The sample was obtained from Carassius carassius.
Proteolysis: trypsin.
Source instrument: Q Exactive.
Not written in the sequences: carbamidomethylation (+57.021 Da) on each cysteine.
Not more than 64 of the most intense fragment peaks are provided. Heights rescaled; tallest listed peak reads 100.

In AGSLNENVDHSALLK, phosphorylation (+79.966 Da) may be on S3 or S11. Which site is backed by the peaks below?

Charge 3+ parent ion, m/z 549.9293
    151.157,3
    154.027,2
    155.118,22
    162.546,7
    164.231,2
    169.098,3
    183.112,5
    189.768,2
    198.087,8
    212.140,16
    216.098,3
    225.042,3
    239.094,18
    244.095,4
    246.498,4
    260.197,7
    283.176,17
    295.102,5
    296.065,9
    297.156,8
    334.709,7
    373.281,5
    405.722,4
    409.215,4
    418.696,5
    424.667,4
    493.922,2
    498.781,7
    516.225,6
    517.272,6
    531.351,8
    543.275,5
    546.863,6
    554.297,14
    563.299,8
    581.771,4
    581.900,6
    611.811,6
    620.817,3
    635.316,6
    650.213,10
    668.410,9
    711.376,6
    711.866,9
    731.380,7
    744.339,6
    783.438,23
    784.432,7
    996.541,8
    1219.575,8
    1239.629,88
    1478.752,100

S3 is the site: AGS[Phospho]LNENVDHSALLK. The observation of y6 at 668.410, y7 at 783.438 and y11 at 1239.629 is consistent with S3 and inconsistent with S11.

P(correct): 0.99
What each peak is: 260.197: y2 | 373.281: y3 | 531.351: y5 | 668.410: y6 | 334.709: y6²⁺ | 783.438: y7 | 996.541: y9 | 498.781: y9²⁺ | 563.299: y10²⁺ | 1239.629: y11 | 296.065: b3 | 554.297: y10-H2O²⁺ | 611.811: y11-NH3²⁺ | 711.376: y13-H3PO4²⁺ | 1478.752: y14-H3PO4 | 198.087: b3-H3PO4 | 517.272: precursor-H3PO4³⁺ | 216.098: int NE-CO | 244.095: int NE